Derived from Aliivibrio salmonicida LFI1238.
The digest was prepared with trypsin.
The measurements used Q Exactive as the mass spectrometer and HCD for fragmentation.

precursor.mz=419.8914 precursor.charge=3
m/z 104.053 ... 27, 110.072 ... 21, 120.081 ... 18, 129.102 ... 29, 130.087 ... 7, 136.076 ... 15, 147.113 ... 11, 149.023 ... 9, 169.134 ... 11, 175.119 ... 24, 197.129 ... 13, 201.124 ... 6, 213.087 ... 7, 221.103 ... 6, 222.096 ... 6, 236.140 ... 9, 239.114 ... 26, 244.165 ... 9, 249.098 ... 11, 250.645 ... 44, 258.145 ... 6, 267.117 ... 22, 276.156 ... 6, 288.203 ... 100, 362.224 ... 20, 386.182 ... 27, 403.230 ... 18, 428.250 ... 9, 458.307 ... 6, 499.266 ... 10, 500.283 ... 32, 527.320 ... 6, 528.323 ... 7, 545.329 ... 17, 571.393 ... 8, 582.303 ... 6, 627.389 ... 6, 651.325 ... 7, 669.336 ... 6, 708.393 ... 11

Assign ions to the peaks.
110.072  imm(H)
120.081  imm(F)
175.119  y1
213.087  internal-PD
221.103  b2-H2O
239.114  b2
250.645  y4^2+
288.203  y2
386.182  b3
403.230  y3
499.266  b4
500.283  y4
582.303  b5-H2O
669.336  b6-H2O

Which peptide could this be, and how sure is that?
1. THFITSAPDIR (confident, 99%)

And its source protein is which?
Probable GTP-binding protein EngB (engB, B6EPK9), residues 19 to 29.

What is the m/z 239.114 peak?
Peak at m/z 239.114, assigned b2: the first 2 residues (TH), charge 1+.